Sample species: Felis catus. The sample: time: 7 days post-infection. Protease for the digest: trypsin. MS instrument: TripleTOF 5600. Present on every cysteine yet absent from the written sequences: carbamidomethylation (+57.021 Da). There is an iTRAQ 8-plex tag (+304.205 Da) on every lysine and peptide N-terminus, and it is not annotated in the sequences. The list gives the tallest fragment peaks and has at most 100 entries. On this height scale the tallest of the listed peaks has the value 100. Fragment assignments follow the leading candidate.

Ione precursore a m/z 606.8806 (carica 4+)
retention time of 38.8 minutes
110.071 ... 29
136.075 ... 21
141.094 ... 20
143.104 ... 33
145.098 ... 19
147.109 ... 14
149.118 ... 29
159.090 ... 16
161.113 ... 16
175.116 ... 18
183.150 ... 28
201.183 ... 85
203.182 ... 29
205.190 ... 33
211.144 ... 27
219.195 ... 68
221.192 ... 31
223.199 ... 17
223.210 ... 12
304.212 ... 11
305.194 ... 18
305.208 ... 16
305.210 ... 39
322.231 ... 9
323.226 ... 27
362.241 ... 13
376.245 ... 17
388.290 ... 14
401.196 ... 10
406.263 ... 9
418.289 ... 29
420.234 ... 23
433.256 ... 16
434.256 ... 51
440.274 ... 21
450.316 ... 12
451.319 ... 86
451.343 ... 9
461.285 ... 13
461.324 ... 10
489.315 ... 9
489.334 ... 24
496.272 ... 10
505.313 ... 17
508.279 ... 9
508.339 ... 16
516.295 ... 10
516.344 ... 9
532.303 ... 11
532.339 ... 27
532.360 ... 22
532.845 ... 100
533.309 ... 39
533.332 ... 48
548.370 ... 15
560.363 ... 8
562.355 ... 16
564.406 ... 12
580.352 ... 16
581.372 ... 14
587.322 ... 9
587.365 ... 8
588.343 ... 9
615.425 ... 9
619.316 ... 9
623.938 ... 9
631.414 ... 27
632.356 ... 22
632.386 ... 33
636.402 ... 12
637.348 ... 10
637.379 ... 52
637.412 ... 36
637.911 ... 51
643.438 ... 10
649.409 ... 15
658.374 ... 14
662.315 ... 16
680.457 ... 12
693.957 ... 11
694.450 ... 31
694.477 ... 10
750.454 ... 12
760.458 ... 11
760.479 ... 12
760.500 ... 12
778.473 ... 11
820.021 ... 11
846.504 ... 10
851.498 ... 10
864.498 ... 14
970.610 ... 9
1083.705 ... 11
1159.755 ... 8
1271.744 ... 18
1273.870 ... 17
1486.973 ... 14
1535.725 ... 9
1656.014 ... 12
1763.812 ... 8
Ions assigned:
451.319 y1
580.352 y2
637.379 y3
750.454 y4
851.498 y5
631.414 y12+++
434.256 b1
533.332 b2
632.386 b3
532.845 b4++
581.372 b5++
637.911 b6++
694.450 b7++
1486.973 b8
562.355 y2-H2O
406.263 a1
643.438 int KPL
305.210 tag ion
Best match: EVVKPLLVSTLGEK
Match confidence: 0.99
Could also be: none
Mods: only the fixed ones
Molecular formula: C90[13C]21H194N25[15N]3O30
Calculated mass: 2423.5131 Da
Precursor mass error: -8.2 ppm
Explained intensity: 30%
Backbone bonds with an ion: 13 of 13
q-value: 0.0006
Protein's organism: Felis catus
Precursor neutral mass: 2423.493 Da
Residues the ladder does not order: none